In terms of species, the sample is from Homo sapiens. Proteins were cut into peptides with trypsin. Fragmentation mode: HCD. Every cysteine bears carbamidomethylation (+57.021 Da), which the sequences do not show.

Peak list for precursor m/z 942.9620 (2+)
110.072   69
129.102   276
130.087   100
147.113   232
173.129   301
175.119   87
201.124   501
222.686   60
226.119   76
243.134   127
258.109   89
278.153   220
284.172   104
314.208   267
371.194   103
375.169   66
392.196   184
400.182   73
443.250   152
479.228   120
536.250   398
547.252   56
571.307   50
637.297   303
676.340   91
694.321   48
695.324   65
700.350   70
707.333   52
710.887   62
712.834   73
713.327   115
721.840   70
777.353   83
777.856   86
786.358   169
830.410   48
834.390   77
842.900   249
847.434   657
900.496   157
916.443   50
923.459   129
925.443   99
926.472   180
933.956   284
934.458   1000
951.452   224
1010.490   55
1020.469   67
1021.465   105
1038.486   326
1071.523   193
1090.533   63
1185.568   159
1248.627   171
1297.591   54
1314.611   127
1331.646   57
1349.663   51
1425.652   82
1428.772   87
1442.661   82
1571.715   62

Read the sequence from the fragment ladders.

At charge 2+, a precursor m/z of 942.9620 gives a neutral mass of 1883.909 Da.

y ladder from the C-terminus, baseline water + proton = 19.018:
y1 147.113: +128.095 = K
y2 278.153: +131.040 = M
y3 392.196: +114.043 = N
y4 479.228: +87.032 = S
y5 536.250: +57.022 = G
y6 637.297: +101.047 = T
y8 847.434: +210.137 = a gap consistent with L/I + P
y9 934.458: +87.024 = S
y10 1071.523: +137.065 = H
y11 1185.568: +114.045 = N
y12 1314.611: +129.043 = E
y13 1442.661: +128.050 = Q
y14 1571.715: +129.054 = E
Step from the last y ion to MH+: 313.20 = an unread stretch

From a start of one proton (1.007), the b ions read from the N-terminal end:
b2 201.124: +200.117 = a gap consistent with L/I + S, or T + V
b3 314.208: +113.084 = L/I
b4 443.250: +129.042 = E
b5 571.307: +128.057 = Q
b6 700.350: +129.043 = E
b8 951.452: +251.102 = a gap consistent with H + N
b9 1038.486: +87.034 = S
b11 1248.627: +210.141 = a gap consistent with L/I + P
b12 1349.663: +101.036 = T

So far the sequence reads [200.117]LEQENHS[210.141]TGSNMK, with masses in place of the unread parts. L stands for leucine or isoleucine, which have the same mass.

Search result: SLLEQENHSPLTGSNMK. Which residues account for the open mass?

Gap 200.117 -> SL (200.116)
Gap 210.141 -> PL (210.137)
Whole peptide: calculated 1883.905 Da, measured 1883.909.

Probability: 99%
Peak annotations: {"Imm-H": 110.072, "y1-H2O": 129.102, "y1-NH3": 130.087, "y1": 147.113, "a2": 173.129, "b2": 201.124, "int. LE": 243.134, "int. EQ": 258.109, "y2": 278.153, "b3": 314.208, "int. LEQ": 371.194, "y3-NH3": 375.169, "y3": 392.196, "b4": 443.250, "y4": 479.228, "y5": 536.250, "b5": 571.307, "y6": 637.297, "b6": 700.350, "y13-H2O^2+": 712.834, "y13-NH3^2+": 713.327, "y13^2+": 721.840, "y14-H2O^2+": 777.353, "y14-H2O^2+ 13C": 777.856, "y14^2+": 786.358, "y8-NH3": 830.410, "y15-NH3^2+": 834.390, "y15^2+": 842.900, "y8": 847.434, "a8": 923.459, "parent-H2O^2+": 933.956, "y9": 934.458, "b8": 951.452, "a9": 1010.490, "b9-H2O": 1020.469, "b9-NH3": 1021.465, "b9": 1038.486, "y10": 1071.523, "y11": 1185.568, "b11": 1248.627, "y12-NH3": 1297.591, "y12": 1314.611, "b12": 1349.663, "y13-NH3": 1425.652, "y13": 1442.661, "y14": 1571.715}